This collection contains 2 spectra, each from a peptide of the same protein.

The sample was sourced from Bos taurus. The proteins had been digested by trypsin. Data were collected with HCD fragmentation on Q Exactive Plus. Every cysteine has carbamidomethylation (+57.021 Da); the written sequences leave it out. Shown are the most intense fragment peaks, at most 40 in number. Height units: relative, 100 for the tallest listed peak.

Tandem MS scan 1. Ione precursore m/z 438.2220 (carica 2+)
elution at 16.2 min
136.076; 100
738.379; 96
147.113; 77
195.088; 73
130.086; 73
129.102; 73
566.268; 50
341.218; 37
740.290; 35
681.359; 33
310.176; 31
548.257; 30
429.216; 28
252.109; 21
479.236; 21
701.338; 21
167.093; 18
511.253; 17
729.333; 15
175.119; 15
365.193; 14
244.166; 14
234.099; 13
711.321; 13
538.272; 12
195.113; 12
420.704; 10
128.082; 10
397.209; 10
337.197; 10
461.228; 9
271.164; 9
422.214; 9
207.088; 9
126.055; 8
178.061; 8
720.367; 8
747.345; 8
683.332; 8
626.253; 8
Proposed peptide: HGGLGGSYK (99%)
Peak assignments: 147.113 y1 | 310.176 y2 | 397.209 y3 | 511.253 y5 | 681.359 y7 | 738.379 y8 | 195.088 b2 | 252.109 b3 | 365.193 b4 | 422.214 b5 | 479.236 b6 | 566.268 b7 | 729.333 b8 | 129.102 y1-H2O | 130.086 y1-NH3 | 720.367 y8-H2O | 234.099 b3-H2O | 461.228 b6-H2O | 548.257 b7-H2O | 711.321 b8-H2O | 167.093 a2 | 337.197 a4 | 538.272 a7 | 701.338 a8 | 429.216 precursor-H2O++ | 136.076 imm(Y)

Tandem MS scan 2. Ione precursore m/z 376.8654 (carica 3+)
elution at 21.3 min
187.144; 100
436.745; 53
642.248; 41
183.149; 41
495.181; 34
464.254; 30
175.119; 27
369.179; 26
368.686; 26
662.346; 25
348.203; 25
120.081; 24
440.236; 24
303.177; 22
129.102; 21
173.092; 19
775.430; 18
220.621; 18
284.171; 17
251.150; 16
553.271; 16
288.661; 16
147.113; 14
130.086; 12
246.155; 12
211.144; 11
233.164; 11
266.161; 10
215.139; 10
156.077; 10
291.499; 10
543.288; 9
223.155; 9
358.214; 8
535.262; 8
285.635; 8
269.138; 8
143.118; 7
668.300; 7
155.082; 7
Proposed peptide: PLHIDGPDHK (99%)
Peak assignments: 147.113 y1 | 284.171 y2 | 553.271 y5 | 668.300 y6 | 211.144 b2 | 348.203 b3 | 288.661 b5++ | 129.102 y1-H2O | 130.086 y1-NH3 | 266.161 y2-H2O | 535.262 y5-H2O | 183.149 a2

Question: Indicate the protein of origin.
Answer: Beta-crystallin B3 (CRYBB3, P19141).

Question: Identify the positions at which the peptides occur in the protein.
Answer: HGGLGGSYK (17-25), PLHIDGPDHK (106-115).

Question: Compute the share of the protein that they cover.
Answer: 19 of 211 residues; coverage 9%.